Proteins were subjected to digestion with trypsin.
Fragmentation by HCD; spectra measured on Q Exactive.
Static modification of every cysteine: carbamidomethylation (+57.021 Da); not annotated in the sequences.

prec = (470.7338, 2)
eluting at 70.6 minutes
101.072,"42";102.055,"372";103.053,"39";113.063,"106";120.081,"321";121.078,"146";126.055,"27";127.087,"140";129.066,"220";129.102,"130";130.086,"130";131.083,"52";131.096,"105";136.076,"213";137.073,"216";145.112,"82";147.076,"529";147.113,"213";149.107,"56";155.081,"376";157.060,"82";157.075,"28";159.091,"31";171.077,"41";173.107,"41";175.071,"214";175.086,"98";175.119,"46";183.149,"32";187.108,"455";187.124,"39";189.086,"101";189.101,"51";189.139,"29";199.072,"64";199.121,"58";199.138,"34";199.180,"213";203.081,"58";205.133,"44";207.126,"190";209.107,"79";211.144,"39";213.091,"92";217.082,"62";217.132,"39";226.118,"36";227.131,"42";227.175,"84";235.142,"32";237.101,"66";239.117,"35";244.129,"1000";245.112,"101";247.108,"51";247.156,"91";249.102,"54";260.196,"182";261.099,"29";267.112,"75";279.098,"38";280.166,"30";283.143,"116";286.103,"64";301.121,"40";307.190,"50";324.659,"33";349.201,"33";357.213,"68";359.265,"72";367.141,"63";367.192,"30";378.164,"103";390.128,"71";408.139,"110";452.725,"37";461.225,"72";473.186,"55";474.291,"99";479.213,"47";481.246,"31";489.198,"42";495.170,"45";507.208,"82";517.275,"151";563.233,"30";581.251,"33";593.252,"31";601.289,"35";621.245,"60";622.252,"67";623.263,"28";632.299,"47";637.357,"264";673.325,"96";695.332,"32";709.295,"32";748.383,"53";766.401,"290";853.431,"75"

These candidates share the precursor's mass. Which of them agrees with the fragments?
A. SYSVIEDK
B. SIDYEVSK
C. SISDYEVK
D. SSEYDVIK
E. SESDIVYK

Answer: D
Matched b and y ions stand at 2 for A, 3 for B, 2 for C, 8 for D and 4 for E.

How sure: confident, 99%
Peak assignments: 102.055 E immonium | 129.102 y1-H2O | 130.086 y1-NH3 | 136.076 Y immonium | 147.076 a2 | 147.113 y1 | 157.060 b2-H2O | 175.071 b2 | 260.196 y2 | 286.103 b3-H2O | 359.265 y3 | 378.164 internal YDV | 390.128 internal EYD-H2O | 408.139 internal EYD | 474.291 y4 | 495.170 internal SEYD | 507.208 internal EYDV | 637.357 y5 | 748.383 y6-H2O | 766.401 y6 | 853.431 y7